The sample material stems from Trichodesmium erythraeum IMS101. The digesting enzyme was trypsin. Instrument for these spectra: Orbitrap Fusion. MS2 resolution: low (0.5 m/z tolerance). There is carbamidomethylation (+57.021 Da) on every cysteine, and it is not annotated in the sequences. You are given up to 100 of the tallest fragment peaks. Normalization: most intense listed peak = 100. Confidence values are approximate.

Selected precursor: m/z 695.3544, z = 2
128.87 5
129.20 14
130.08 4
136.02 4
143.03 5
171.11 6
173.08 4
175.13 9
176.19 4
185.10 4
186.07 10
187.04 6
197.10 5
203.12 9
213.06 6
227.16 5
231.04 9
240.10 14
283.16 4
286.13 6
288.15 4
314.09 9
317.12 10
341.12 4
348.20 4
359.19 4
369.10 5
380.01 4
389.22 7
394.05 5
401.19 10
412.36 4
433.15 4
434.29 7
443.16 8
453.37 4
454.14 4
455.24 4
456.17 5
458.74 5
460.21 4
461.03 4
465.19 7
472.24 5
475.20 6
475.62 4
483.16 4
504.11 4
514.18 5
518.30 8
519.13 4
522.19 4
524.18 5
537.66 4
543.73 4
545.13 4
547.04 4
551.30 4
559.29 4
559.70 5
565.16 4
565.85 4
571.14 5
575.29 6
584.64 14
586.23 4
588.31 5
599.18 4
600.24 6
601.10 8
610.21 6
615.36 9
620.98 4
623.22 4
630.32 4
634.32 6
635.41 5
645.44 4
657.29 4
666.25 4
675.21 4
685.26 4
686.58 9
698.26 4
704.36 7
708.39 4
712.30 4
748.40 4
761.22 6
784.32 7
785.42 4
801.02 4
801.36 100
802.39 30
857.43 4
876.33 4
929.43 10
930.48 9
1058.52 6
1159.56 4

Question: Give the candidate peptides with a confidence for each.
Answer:
#1 ETTEKPWETLR	99%

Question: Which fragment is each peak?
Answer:
- y1 +R, 175.13
- y2 +L, 288.15
- y3 +T, 389.22
- y4 +E, 518.30
- y5 +W, 704.36
- y6 +P, 801.36
- y6 2+, 401.19
- y7 +K, 929.43
- y8 +E, 1058.52
- y9 +T, 1159.56
- b2 +ET, 231.04
- b2-H2O, 213.06
- b3-H2O, 314.09
- b4-H2O, 443.16
- a2, 203.12
- a4, 433.15
- p-H2O 2+, 686.58
- y6 isotope, 802.39

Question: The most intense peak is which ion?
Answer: m/z 801.36 represents y6, namely the last 6 residues (PWETLR), charge 1+.

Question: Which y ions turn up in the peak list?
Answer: y1, y2, y3, y4, y5, y6, y7, y8 and y9.

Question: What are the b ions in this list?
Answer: b2.

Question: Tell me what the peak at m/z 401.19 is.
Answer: mz=401.19; ion=y6 2+; description=the last 6 residues (PWETLR), charge 2+